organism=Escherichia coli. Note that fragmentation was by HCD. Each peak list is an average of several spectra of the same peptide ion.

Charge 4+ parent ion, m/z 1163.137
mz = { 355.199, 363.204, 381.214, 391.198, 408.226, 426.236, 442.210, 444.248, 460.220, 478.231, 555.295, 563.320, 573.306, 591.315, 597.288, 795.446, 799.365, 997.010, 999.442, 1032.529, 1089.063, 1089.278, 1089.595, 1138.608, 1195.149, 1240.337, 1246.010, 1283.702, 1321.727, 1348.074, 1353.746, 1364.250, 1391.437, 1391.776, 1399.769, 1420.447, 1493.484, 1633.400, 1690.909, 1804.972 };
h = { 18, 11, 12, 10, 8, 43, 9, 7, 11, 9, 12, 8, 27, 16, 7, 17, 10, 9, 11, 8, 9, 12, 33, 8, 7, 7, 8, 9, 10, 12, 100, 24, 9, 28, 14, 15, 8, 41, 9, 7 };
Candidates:
- TAAFSLPLLQNLDPELKAPQILVLAPTRELAVQVAEAMTDFSK | highly likely, 90%
Modified residues: none; Molecular formula: C211H346N52O63S; Intensity explained: 75%; Cleavages seen: 18 of 42; Species: Escherichia coli
Annotation:
* 1353.746 = y37+++
* 1633.400 = y30++
* 1089.595 = y30+++ 13C
* 1391.776 = y38+++ 13C
* 573.306 = b6-H2O
* 1364.250 = y25++
* 591.315 = b6
* 1420.447 = y39+++
* 1399.769 = y26++
* 1089.278 = y30+++
* 381.214 = y3
* 460.220 = b5-H2O
* 999.442 = y9
* 363.204 = y3-H2O
* 391.198 = b4
* 799.365 = y7
* 1391.437 = y38+++
* 1690.909 = y31++
* 1283.702 = y35+++
* 478.231 = b5
* 997.010 = y18++
* 1089.063 = y20++
* 1246.010 = y34+++
* 1138.608 = y21++
* 563.320 = a6
* 1032.529 = y19++
* 597.288 = y5
* 1195.149 = y22++